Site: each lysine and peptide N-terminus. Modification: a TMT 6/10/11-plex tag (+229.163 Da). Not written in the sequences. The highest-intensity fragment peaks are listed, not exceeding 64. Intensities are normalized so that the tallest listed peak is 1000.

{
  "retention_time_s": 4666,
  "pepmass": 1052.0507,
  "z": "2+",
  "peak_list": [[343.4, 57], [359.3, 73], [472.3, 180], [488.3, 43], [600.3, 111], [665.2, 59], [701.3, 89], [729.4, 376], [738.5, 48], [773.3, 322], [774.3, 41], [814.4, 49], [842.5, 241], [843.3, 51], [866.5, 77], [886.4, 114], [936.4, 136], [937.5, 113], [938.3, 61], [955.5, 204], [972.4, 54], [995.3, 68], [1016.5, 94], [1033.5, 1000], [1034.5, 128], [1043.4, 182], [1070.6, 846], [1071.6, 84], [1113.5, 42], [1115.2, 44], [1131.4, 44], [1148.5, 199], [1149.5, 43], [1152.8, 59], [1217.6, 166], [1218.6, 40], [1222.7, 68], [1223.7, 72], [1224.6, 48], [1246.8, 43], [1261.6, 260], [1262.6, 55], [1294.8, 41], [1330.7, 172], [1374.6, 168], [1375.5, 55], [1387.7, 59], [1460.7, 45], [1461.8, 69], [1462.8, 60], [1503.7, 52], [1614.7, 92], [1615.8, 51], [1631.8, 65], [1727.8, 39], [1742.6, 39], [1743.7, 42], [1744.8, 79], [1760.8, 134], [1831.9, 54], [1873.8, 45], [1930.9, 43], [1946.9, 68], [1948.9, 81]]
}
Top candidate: LEQEILDFIGNNESPR, 0.99
Calculated mass: 2102.0847 Da
Matched intensity: 78%
Cleavages seen: 13 of 15
Source protein: R3H domain-containing protein 1 (R3HDM1, Q15032)
Location: 174-189
Measured neutral mass: 2102.087 Da
Interpreted peaks: y9 (1033.5) | b7 (1070.6) | b4 (729.4) | y7 (773.3) | y11 (1261.6) | b5 (842.5) | b6 (955.5) | y10 (1148.5) | b2 (472.3) | b9 (1330.7) | y12 (1374.6) | b8 (1217.6) | y15 (1760.8) | y9 iso1 (1034.5) | y8 (886.4) | b3 (600.3) | y9-NH3 (1016.5) | y14-NH3 (1614.7) | a4 (701.3) | b7 iso1 (1071.6) | b13 (1744.8) | y3 (359.3) | y14 (1631.8) | b10 (1387.7) | b1 (343.4) | y11 iso1 (1262.6) | y12 iso1 (1375.5) | b14 (1831.9) | y13 (1503.7) | b12 (1615.8) | b5 iso1 (843.3) | a5 (814.4) | y10-NH3 (1131.4) | y10 iso1 (1149.5) | y4 (488.3) | y7 iso1 (774.3) | b8 iso1 (1218.6) | b13-NH3 (1727.8)

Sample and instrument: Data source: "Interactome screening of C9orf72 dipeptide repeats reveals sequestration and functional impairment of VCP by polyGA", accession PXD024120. The sample was sourced from Homo sapiens. The protease used was trypsin. Acquired on Orbitrap Fusion Lumos with CID. The fragment scans are low resolution (about ±0.5 m/z).